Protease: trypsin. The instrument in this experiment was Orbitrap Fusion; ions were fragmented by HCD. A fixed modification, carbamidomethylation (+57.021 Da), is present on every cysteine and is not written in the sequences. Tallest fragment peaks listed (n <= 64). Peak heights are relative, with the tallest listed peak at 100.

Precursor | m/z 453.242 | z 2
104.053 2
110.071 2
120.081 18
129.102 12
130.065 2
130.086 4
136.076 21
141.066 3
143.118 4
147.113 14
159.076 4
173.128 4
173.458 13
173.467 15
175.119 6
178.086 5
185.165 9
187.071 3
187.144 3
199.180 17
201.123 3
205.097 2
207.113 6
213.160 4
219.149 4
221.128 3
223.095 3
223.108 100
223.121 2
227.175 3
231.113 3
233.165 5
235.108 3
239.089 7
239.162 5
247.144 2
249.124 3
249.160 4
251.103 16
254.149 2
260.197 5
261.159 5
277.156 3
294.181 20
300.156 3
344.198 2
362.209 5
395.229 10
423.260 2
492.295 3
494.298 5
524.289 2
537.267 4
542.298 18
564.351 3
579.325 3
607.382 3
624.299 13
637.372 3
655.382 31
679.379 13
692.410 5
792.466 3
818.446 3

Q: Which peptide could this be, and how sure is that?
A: {"SYLFTFK": 0.99}

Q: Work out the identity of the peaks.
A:
  223.108 a2
  655.382 y5
  136.076 immonium Y
  294.181 y2
  542.298 y4
  120.081 immonium F
  251.103 b2
  147.113 y1
  129.102 y1-H2O
  395.229 y3
  233.165 LF-CO internal
  362.209 LFT internal
  261.159 LF internal
  130.086 y1-NH3
  637.372 y5-H2O
  277.156 y2-NH3
  221.128 FT-CO internal
  249.124 FT internal
  231.113 FT-H2O internal
  818.446 y6
  344.198 LFT-H2O internal
  524.289 y4-H2O